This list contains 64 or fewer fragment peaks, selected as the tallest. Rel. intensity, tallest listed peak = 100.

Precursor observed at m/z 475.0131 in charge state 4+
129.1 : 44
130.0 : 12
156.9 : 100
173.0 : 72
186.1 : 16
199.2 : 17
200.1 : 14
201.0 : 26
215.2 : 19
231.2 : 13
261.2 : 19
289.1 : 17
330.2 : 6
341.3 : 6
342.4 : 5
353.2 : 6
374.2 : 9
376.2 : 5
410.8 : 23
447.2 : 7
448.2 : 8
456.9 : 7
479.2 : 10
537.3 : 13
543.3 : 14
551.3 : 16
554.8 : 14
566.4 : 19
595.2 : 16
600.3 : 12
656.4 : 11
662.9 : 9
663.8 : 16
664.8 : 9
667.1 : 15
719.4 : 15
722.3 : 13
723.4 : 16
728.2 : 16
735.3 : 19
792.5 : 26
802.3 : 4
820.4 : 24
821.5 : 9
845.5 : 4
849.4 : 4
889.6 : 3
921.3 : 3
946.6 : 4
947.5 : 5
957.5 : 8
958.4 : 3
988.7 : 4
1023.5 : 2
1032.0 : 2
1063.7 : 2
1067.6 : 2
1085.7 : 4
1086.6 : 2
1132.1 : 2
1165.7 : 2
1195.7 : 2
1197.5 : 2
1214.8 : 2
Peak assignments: 129.1 -> y1-H2O; 173.0 -> a2; 186.1 -> y2-H2O; 201.0 -> b2; 261.2 -> y3; 374.2 -> y4; 410.8 -> y7++; 479.2 -> y8++; 537.3 -> y5; 543.3 -> y9++ or a5; 566.4 -> y14+++; 656.4 -> a6; 663.8 -> y11++; 723.4 -> y6; 728.2 -> y12++; 792.5 -> y13++; 820.4 -> y7; 821.5 -> y7 13C; 849.4 -> y14++; 957.5 -> y8; 958.4 -> y8 13C; 1085.7 -> y9; 1086.6 -> y9 13C
Rank 1: LSLEQIQKHPWYLGGK
How sure: 0.99
Modifications: none | Formula: C89H137N23O23 | Theoretical neutral mass: 1896.0258 Da | Mass error: -1.3 ppm | Explained intensity: 49% | Bonds covered: 11 of 15 | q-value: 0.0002 | Source protein: Serine/threonine-protein kinase BRSK1 (Brsk1, Q5RJI5) | Organism: Mus musculus | Neutral mass: 1896.023 Da | Residues whose order the peaks leave open: L1-S2, I6-Q7, G14-K16

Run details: Organism: Mus musculus. Sample conditions: strain: Swiss; material: brain synaptic membrane fraction; time: postnatal day 15. Proteolysis was carried out with trypsin. Fragmentation by HCD; spectra measured on Orbitrap Fusion. Fragment m/z values are accurate only to about 0.5.